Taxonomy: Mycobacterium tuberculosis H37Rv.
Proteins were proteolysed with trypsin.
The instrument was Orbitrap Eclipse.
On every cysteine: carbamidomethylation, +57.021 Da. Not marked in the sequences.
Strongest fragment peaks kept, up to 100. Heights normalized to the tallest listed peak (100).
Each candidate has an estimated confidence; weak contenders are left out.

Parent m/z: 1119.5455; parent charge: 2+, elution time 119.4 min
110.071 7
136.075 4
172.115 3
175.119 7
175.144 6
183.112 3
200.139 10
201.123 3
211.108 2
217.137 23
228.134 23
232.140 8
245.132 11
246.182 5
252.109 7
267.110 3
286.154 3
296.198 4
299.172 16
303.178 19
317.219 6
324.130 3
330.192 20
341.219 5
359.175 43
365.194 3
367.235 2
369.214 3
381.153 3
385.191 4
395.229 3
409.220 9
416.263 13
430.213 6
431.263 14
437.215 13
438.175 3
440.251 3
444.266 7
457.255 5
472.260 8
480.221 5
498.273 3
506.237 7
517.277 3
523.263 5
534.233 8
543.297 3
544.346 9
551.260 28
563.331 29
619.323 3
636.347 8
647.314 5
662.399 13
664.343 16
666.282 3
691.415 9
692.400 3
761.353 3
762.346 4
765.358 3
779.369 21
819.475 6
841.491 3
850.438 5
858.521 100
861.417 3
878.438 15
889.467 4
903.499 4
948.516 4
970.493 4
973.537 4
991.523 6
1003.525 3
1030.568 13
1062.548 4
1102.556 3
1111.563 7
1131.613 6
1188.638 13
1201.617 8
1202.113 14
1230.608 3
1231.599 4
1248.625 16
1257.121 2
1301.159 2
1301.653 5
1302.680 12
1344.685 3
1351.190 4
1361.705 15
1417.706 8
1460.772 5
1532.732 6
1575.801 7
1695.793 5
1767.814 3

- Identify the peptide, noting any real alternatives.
  MINLAYDDNGTGDPVVFIAGR
Conf.: 99%
Close rivals: nothing close

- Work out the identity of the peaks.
  136.075 [imm Y]; 175.119 [y1]; 200.139 [internal-IN-CO]; 217.137 [a2]; 228.134 [internal-IN]; 232.140 [y2]; 245.132 [b2]; 286.154 [y3-NH3]; 296.198 [internal-PVV]; 299.172 [internal-NLA]; 303.178 [y3]; 341.219 [internal-INL]; 359.175 [b3]; 416.263 [y4]; 431.263 [internal-VFIA]; 444.266 [a4]; 472.260 [b4]; 543.297 [b5]; 563.331 [y5]; 662.399 [y6]; 841.491 [y8-NH3]; 858.521 [y8]; 973.537 [y9]; 1030.568 [y10]; 1131.613 [y11]; 1188.638 [y12]; 1302.680 [y13]; 1417.706 [y14]; 1532.732 [y15]; 1695.793 [y16]

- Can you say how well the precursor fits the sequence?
  The error is -1.0 ppm relative to the theoretical m/z of 1119.5466.